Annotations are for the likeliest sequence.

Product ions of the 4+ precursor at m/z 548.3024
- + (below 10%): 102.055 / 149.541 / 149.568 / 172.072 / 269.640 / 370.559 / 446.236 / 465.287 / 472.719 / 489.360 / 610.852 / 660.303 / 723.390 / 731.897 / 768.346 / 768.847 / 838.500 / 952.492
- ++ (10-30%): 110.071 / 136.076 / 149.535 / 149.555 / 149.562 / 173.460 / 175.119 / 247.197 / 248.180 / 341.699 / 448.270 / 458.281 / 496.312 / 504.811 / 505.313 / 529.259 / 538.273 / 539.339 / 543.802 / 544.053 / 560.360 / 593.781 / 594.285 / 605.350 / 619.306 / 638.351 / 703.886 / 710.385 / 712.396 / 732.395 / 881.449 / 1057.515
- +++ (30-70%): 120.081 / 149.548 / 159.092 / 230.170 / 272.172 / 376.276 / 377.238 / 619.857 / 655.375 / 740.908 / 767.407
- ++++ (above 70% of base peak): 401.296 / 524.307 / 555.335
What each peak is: 175.119 [y1 +R] | 272.172 [y2 +P] | 538.273 [y4 +HE] | 269.640 [y4(2+)] | 448.270 [y5(2+) +K[TMT6plex]] | 504.811 [y6(2+) +L] | 555.335 [y7(2+) +T] | 370.559 [y7(3+)] | 619.857 [y8(2+) +E] | 655.375 [y9(2+) +A] | 712.396 [y10(2+) +N] | 740.908 [y11(2+) +G] | 377.238 [b1 +[TMT6plex]-F] | 524.307 [b2 +F] | 710.385 [b3 +W] | 767.407 [b4 +G] | 881.449 [b5 +N] | 952.492 [b6 +A] | 610.852 [y8-H2O(2+)] | 703.886 [y10-NH3(2+)] | 731.897 [y11-H2O(2+)] | 732.395 [y11-NH3(2+)] | 496.312 [a2] | 543.802 [precursor-H2O(4+)] | 172.072 [internal GN] | 102.055 [Imm-E] | 110.071 [Imm-H] | 120.081 [Imm-F] | 159.092 [Imm-W] | 230.170 [cleaved tag] | 544.053 [precursor-H2O(4+) isotope]
Assignment: [TMT6plex]-FFWGNAETLK[TMT6plex]HEPR
Conf.: very strong, 99%
Modifications: a TMT 6/10/11-plex tag on the N-terminus and a TMT 6/10/11-plex tag on K10 | Chemical formula: C97[13C]8H154N24[15N]2O25 | Theoretical neutral mass: 2189.1788 Da | Matched intensity: 60% | Bonds covered: 12 of 13 | Source protein: Nardilysin (NRDC, O43847) | Position in protein: 343-356 | Species: Homo sapiens | Residues the ladder does not order: H11-E12

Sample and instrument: The sample material stems from Homo sapiens. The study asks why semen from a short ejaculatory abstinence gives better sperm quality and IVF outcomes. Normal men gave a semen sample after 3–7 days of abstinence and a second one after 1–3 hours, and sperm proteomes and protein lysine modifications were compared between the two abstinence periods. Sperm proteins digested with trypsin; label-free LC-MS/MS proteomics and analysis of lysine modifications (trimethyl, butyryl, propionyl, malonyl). Conditions of this sample: material: sperm from semen; clinical group: normal. The enzyme used for digestion was trypsin. The measurements used Orbitrap Fusion as the mass spectrometer and HCD for fragmentation.